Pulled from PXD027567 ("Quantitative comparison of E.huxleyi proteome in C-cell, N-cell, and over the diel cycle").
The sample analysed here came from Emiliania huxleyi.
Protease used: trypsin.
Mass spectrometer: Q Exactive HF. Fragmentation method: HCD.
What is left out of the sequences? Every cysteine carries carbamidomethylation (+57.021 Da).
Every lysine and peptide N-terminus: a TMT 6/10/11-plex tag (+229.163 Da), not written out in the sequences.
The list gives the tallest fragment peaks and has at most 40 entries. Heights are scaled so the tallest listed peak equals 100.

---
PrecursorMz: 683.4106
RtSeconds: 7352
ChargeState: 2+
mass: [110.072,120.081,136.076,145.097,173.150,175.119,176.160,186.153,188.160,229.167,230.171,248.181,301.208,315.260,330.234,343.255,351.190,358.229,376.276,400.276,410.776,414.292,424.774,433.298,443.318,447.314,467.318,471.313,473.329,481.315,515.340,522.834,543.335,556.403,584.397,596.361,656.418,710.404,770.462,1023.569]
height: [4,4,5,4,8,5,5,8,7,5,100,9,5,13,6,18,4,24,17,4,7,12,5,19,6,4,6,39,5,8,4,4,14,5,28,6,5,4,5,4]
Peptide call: LAELNYGK
How sure: 99%
Close rivals: none
Modifications: only the fixed ones
Chemical formula: C57[13C]8H106N12[15N]2O17
Mass error: -0.2 ppm
Share of listed intensity explained: 51%
Cleavages seen: 7 of 7
Protein: phosphoglycerate mutase (2,3-diphosphoglycerate-independent) (PGMI1, R1CCM8)
Residues: 172-179
Stretches of unproven order: none
Peak annotations:
imm(Y): 136.076
tag ion: 230.171
a1: 315.260
b1: 343.255
y1: 376.276
b2: 414.292
y2: 433.298
a3: 515.340
b3: 543.335
y3: 596.361
b4: 656.418
y4: 710.404
b5: 770.462
y7: 1023.569